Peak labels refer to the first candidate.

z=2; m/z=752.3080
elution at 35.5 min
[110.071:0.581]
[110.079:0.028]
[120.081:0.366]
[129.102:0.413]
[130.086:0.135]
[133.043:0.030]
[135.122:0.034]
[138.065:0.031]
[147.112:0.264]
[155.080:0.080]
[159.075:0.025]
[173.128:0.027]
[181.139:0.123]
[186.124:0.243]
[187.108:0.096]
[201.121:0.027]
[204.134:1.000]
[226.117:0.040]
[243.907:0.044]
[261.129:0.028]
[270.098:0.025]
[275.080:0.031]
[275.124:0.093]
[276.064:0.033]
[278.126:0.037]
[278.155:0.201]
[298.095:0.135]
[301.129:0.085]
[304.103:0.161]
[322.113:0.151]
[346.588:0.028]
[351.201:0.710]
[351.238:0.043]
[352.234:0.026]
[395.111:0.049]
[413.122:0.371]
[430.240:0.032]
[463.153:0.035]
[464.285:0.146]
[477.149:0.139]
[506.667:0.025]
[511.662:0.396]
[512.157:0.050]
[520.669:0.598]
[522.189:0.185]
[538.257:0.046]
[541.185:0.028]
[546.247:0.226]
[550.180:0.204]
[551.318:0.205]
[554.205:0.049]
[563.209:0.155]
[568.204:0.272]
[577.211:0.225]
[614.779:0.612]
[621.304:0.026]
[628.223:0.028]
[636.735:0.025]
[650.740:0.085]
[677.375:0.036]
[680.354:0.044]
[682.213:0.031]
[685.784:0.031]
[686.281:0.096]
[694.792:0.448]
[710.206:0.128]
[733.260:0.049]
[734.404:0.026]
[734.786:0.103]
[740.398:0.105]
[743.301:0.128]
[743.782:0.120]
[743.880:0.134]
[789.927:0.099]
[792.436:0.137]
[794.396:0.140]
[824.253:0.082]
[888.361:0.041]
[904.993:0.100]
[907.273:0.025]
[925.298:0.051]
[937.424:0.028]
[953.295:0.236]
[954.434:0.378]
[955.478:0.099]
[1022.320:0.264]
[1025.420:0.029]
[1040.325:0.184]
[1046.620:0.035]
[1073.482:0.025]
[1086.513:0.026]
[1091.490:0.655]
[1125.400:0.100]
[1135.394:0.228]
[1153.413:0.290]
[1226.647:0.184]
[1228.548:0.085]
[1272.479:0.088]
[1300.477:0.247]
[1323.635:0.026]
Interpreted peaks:
147.112	y1 +K
204.134	y2 +G
351.201	y3 +F
464.285	y4 +L
551.318	y5 +S
680.354	y6 +E
794.396	y7 +N
954.434	y8 +C(cam)
1091.490	y9 +H
546.247	y9++
1228.548	y10 +H
614.779	y10++
694.792	y11++ +C(cam)
276.064	b2 +DC(cam)
413.122	b3 +H
550.180	b4 +H
710.206	b5 +C(cam)
824.253	b6 +N
953.295	b7 +E
477.149	b7++
1040.325	b8 +S
520.669	b8++
1153.413	b9 +L
577.211	b9++
1300.477	b10 +F
650.740	b10++
129.102	y1-H2O
130.086	y1-NH3
186.124	y2-H2O
187.108	y2-NH3
1073.482	y9-H2O
685.784	y11-H2O++
686.281	y11-NH3++
395.111	b3-H2O
1022.320	b8-H2O
511.662	b8-H2O++
512.157	b8-NH3++
1135.394	b9-H2O
568.204	b9-H2O++
522.189	a4
682.213	a5
925.298	a7
1272.479	a10
743.301	precursor-H2O++
173.128	int. SL-CO
201.121	int. SL
270.098	int. C(cam)H-CO
275.080	int. C(cam)N
275.124	int. HH
298.095	int. C(cam)H
110.071	H immonium
120.081	F immonium
133.043	C(cam) immonium
Ranking:
1. DC(cam)HHC(cam)NESLFGK 0.99
Formula: C61H90N20O21S2
Mass error: -1.1 ppm
Explained intensity: 79%
Cleavages seen: 11 of 11
Source protein: Four and a half LIM domains protein 2 (FHL2, Q14192)
Location: 6-17

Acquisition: The sample under study is from Homo sapiens. Lysis, acetone precipitation, two-step trypsin digestion; some samples high-pH fractionated; nano-LC (100 cm column, 3 h gradient) on Orbitrap, data-dependent HCD; MaxQuant SILAC (13C6 Arg/Lys) quantification. Sample conditions: strain: HCA2-hTert; material: primary fibroblasts; genotype: ATG7 knockout; treatment: heavy SILAC labeling (13C6 Arg, 13C6 Lys); time: 4 days of labeling; medium: SILAC MEM with 15% dialyzed FBS; setting: confluent quiescent culture. Ion dissociation was performed by HCD.